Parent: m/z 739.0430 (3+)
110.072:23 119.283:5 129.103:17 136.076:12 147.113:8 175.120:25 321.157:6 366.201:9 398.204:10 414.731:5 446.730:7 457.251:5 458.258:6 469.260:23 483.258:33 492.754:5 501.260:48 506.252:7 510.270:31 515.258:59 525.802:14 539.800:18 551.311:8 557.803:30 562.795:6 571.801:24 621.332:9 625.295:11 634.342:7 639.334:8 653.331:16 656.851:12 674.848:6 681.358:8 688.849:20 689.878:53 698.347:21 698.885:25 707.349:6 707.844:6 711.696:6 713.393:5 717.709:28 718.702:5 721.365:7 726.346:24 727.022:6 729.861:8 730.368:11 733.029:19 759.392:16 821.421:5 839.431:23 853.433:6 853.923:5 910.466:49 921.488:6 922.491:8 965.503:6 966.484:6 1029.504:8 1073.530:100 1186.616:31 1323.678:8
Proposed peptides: {"KRHEM[+15.9949]PPHIYAITDTAYR": "firm"}
Modifications: oxidation on M5
Monoisotopic mass: 2214.1004 Da
Precursor error: +3.1 ppm
Intensity explained: 56%
Bonds covered: 12 of 17
Source protein: Myosin-9 (MYH9, P35579)
Precursor neutral mass: 2214.107 Da
Residues whose order the peaks leave open: K1-E4, T15-Y17
Assignments:
110.072 23 Imm-H
119.283 5 n/a
129.103 17 n/a
136.076 12 Imm-Y
147.113 8 n/a
175.120 25 y(1)
321.157 6 y(2)-17
366.201 9 n/a
398.204 10 b(6)(2+)
414.731 5 n/a
446.730 7 b(7)(2+)
457.251 5 n/a
458.258 6 n/a
469.260 23 n/a
483.258 33 n/a
492.754 5 n/a
501.260 48 n/a
506.252 7 b(8)-18(2+)
510.270 31 y(4)
515.258 59 b(8)(2+)
525.802 14 n/a
539.800 18 n/a
551.311 8 b(4)
557.803 30 n/a
562.795 6 b(9)-18(2+)
571.801 24 b(9)(2+)
621.332 9 n/a
625.295 11 y(5)
634.342 7 b(5)-64
639.334 8 n/a
653.331 16 b(10)(2+)
656.851 12 n/a
674.848 6 n/a
681.358 8 n/a
688.849 20 b(11)(2+)
689.878 53 n/a
698.347 21 b(5)
698.885 25 n/a
707.349 6 n/a
707.844 6 n/a
711.696 6 n/a
713.393 5 n/a
717.709 28 prec-64(3+)
718.702 5 n/a
721.365 7 n/a
726.346 24 y(6)
727.022 6 n/a
729.861 8 n/a
730.368 11 n/a
733.029 19 n/a
759.392 16 y(13)(2+)
821.421 5 y(7)-18
839.431 23 y(7)
853.433 6 b(14)(2+)
853.923 5 n/a
910.466 49 y(8)
921.488 6 n/a
922.491 8 n/a
965.503 6 n/a
966.484 6 n/a
1029.504 8 b(8)
1073.530 100 y(9)
1186.616 31 y(10)
1323.678 8 y(11)

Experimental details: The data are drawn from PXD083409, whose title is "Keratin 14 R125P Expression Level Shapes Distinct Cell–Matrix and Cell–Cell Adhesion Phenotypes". The sample analysed here came from Homo sapiens. Recorded for this sample: material: integrin adhesion complexes from keratinocytes; time: 72 h culture; extract: DTBP-crosslinked integrin adhesion complex isolation, in-gel trypsin digestion. Protein cleavage by trypsin. Instrument | Q Exactive HF.